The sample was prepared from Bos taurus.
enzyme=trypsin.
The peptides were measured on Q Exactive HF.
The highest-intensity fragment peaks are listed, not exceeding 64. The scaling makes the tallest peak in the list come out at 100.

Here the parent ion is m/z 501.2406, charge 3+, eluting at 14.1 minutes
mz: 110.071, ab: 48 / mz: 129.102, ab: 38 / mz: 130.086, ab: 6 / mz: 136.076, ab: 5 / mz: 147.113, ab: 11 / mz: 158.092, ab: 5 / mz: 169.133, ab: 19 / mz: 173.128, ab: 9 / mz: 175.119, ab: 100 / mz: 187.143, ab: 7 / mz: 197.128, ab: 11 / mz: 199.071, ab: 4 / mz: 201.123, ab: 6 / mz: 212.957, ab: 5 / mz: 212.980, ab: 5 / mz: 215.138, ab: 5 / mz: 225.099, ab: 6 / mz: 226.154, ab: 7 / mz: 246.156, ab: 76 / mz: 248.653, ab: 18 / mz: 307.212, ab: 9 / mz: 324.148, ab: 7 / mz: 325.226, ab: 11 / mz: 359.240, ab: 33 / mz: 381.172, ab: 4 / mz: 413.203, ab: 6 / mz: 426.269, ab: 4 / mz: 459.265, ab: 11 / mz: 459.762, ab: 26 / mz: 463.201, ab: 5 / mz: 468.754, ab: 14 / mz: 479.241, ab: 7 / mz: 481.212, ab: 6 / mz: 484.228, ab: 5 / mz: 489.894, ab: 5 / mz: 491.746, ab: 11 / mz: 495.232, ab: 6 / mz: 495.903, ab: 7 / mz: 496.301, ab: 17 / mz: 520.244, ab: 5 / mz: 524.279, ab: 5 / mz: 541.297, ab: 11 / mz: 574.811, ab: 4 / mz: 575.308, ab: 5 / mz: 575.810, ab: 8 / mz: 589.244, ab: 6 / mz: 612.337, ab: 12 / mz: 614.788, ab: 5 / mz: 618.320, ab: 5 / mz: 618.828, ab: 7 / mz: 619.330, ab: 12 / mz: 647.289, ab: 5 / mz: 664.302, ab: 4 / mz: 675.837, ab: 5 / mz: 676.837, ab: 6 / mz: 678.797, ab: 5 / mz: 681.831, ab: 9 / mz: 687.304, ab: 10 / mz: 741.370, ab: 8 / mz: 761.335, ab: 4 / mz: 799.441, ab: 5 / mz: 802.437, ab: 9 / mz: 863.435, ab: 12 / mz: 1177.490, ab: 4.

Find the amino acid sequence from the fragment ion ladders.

The precursor ion (m/z 501.2406, charge 3+) has a neutral mass of 1500.700 Da.

y ladder from the C-terminus, baseline water + proton = 19.018:
y1 175.119: +156.101 = R
y2 246.156: +71.037 = A
y3 359.240: +113.084 = L/I
y4 496.301: +137.061 = H
y5 647.289: +150.988 = C(+47.98)
y6 761.335: +114.046 = N
y ion 1177.490: +416.155 = an unresolved gap
Remaining mass between the last y ion and MH+: 324.22 = an unresolved gap

Start at 1.007 (a proton) and follow the b series from the N-terminus:
b2 226.154: +225.147 = a gap consistent with K + P
b3 325.226: +99.072 = V
b4 426.269: +101.043 = T
b5 541.297: +115.028 = D
b6 612.337: +71.040 = A
b7 741.370: +129.033 = E

That gives [gap 225.147]VTDAENC(triox)HLAR; these steps do not settle the rest. L stands for leucine or isoleucine, which have the same mass.

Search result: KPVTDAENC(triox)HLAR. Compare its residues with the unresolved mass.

The gap of 225.147 is KP, calculated 225.148.
Calculated mass 1500.699 Da; observed 1500.700 Da.

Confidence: probable
Labelled peaks:
175.119 → y1
246.156 → y2
359.240 → y3
496.301 → y4
248.653 → y4^2+
647.289 → y5
324.148 → y5^2+
761.335 → y6
381.172 → y6^2+
481.212 → y8^2+
1177.490 → y10
589.244 → y10^2+
687.304 → y12^2+
226.154 → b2
325.226 → b3
426.269 → b4
541.297 → b5
612.337 → b6
741.370 → b7
664.302 → b12^2+
158.092 → y1-NH3
678.797 → y12-NH3^2+
307.212 → b3-H2O
524.279 → b5-NH3
495.232 → precursor-H2O^3+
169.133 → int. PV-CO
173.128 → int. VT-CO
197.128 → int. PV
201.123 → int. VT
413.203 → int. PVTD
110.071 → immonium H